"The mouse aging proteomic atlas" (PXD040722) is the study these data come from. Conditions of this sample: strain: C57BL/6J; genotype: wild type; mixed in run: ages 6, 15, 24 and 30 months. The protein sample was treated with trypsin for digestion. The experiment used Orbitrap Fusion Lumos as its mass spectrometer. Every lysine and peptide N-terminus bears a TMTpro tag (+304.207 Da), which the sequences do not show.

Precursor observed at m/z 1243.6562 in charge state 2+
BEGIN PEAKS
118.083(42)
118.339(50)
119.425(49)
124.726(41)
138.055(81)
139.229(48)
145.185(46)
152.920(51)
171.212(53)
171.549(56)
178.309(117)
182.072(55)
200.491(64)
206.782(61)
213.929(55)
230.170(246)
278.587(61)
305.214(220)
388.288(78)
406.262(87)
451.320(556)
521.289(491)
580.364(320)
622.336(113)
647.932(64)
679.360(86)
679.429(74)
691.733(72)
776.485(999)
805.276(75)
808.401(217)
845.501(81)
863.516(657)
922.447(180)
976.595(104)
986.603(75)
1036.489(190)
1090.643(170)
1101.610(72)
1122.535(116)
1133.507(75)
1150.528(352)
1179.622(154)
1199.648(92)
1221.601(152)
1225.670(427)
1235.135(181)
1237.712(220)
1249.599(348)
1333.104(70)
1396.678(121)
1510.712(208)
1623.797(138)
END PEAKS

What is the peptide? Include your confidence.
TDTGENNNVFNLSPVEK [confident]

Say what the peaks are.
cleaved tag (305.214), b1 (406.262), y1 (451.320), b2 (521.289), y2 (580.364), b3 (622.336), b4 (679.360), y3 (679.429), y4 (776.485), b5 (808.401), y5-18 (845.501), y5 (863.516), b6 (922.447), y6 (976.595), b7 (1036.489), y7 (1090.643), a8 (1122.535), b8-17 (1133.507), b8 (1150.528), a9 (1221.601), precursor-17(2+) (1235.135), y8 (1237.712), b9 (1249.599), b10 (1396.678), b11 (1510.712), b12 (1623.797)

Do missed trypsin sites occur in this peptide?
No, none.

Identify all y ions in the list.
y1, y2, y3, y4, y5, y6, y7 and y8.

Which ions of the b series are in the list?
b1, b2, b3, b4, b5, b6, b7, b8, b9, b10, b11 and b12.